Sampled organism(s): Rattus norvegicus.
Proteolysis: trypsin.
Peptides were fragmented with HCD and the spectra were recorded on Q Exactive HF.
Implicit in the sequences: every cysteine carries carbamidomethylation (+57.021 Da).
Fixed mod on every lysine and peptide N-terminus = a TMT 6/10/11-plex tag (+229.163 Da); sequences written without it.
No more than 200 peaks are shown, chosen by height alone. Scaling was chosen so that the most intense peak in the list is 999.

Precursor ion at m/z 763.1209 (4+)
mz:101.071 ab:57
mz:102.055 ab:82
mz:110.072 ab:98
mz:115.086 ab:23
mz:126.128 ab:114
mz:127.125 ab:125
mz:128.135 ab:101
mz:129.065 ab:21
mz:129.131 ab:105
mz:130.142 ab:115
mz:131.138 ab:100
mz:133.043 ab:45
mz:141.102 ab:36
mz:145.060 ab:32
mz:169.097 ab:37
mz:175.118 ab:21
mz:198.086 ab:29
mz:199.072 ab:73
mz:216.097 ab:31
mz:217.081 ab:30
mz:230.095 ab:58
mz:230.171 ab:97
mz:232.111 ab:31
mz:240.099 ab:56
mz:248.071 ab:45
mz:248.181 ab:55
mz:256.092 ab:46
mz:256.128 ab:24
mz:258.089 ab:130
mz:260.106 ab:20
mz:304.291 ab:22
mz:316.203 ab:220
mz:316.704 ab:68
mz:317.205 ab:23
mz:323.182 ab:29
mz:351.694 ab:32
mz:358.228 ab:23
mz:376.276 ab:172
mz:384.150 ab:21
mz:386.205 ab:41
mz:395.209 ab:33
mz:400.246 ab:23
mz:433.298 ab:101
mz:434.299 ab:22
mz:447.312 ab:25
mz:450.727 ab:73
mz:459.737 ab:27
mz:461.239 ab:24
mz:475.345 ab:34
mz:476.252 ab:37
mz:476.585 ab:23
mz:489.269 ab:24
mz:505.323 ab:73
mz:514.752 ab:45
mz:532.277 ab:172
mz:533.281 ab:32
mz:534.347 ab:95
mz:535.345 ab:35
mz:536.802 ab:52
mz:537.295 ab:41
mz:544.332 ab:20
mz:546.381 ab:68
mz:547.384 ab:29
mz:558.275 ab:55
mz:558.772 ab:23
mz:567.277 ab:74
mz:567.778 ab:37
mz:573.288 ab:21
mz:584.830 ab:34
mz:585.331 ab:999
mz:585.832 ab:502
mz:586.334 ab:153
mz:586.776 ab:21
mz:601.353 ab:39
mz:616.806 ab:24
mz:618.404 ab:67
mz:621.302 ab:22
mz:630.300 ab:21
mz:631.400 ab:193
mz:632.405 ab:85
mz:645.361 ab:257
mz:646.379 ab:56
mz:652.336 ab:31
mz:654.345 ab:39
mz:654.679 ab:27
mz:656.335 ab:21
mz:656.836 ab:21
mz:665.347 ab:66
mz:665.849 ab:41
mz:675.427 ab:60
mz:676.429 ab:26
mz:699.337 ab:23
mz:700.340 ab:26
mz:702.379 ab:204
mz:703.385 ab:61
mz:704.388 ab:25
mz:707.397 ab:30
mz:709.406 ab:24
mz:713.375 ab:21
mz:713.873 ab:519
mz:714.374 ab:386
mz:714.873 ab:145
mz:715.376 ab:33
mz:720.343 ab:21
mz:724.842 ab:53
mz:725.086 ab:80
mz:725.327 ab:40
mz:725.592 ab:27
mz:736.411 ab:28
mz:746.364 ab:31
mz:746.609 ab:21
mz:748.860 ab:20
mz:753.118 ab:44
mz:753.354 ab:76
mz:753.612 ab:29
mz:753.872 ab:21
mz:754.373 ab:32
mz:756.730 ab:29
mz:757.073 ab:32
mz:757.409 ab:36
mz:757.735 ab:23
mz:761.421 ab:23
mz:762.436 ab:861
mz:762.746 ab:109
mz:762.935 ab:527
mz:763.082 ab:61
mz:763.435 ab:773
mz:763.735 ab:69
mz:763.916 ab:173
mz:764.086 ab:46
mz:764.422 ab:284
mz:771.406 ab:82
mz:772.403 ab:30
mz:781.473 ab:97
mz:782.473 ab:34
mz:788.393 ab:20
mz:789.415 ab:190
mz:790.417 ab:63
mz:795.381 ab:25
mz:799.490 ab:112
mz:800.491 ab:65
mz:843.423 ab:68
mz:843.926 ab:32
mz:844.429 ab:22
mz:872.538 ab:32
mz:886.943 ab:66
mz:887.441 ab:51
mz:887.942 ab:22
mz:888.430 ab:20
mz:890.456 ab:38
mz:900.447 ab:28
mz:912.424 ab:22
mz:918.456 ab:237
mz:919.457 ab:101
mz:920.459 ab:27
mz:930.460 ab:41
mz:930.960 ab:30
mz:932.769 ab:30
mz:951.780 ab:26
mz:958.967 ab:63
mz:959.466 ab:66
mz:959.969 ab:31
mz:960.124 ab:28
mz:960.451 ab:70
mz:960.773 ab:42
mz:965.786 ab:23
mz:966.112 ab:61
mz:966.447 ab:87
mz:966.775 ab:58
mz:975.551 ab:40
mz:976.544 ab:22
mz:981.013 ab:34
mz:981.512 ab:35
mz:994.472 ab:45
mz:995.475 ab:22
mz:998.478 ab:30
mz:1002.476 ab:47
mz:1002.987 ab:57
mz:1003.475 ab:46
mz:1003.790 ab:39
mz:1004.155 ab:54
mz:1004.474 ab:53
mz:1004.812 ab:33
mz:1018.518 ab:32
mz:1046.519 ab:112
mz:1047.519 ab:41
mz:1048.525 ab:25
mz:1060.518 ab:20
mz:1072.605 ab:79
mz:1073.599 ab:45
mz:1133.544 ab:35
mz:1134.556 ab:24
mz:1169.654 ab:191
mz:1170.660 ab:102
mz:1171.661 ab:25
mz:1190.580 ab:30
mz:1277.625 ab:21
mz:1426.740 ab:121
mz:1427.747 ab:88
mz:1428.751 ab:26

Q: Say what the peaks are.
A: 376.276 [y1], 505.323 [y2], 618.404 [y3], 781.473 [y4], 975.551 [y6], 1072.605 [y7], 536.802 [y7^2], 1169.654 [y8], 585.331 [y8^2], 665.347 [y9^2], 1426.740 [y10], 713.873 [y10^2], 476.252 [y10^3], 843.423 [y12^2], 886.943 [y13^2], 930.460 [y14^2], 958.967 [y15^2], 1002.476 [y16^2], 461.239 [b2], 532.277 [b3], 645.361 [b4], 702.379 [b5], 789.415 [b6], 918.456 [b7], 1046.519 [b8], 1133.544 [b9], 1190.580 [b10], 656.335 [y9-H2O^2], 771.406 [b6-H2O], 900.447 [b7-H2O], 761.421 [a6], 1018.518 [a8], 145.060 [GS internal], 198.086 [QS-H2O internal], 199.072 [SE-H2O internal], 216.097 [QS internal], 217.081 [SE internal], 232.111 [CV-CO internal], 248.071 [SC internal], 260.106 [CV internal], 101.071 [immonium Q], 102.055 [immonium E], 110.072 [immonium H], 133.043 [immonium C(cam)], 230.171 [intact tag], 126.128 [tag reporter], 127.125 [tag reporter], 128.135 [tag reporter], 129.131 [tag reporter], 130.142 [tag reporter], 131.138 [tag reporter], 476.585 [y10^3 isotope], 533.281 [b3 isotope], 585.832 [y8^2 isotope], 586.334 [y8^2 2nd isotope], 656.836 [y9-H2O^2 isotope], 665.849 [y9^2 isotope], 703.385 [b5 isotope], 704.388 [b5 2nd isotope], 714.374 [y10^2 isotope], 714.873 [y10^2 2nd isotope], 715.376 [y10^2 3rd isotope], 772.403 [b6-H2O isotope], 782.473 [y4 isotope], 790.417 [b6 isotope], 843.926 [y12^2 isotope], 844.429 [y12^2 2nd isotope], 887.441 [y13^2 isotope], 887.942 [y13^2 2nd isotope], 919.457 [b7 isotope], 920.459 [b7 2nd isotope], 930.960 [y14^2 isotope], 959.466 [y15^2 isotope], 959.969 [y15^2 2nd isotope], 1047.519 [b8 isotope], 1048.525 [b8 2nd isotope], 1073.599 [y7 isotope], 1134.556 [b9 isotope], 1170.660 [y8 isotope], 1171.661 [y8 2nd isotope], 1427.747 [y10 isotope], 1428.751 [y10 2nd isotope]

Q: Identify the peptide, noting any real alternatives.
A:
  ACALGSEQSGSSCVPCPPGHYIEK (99%)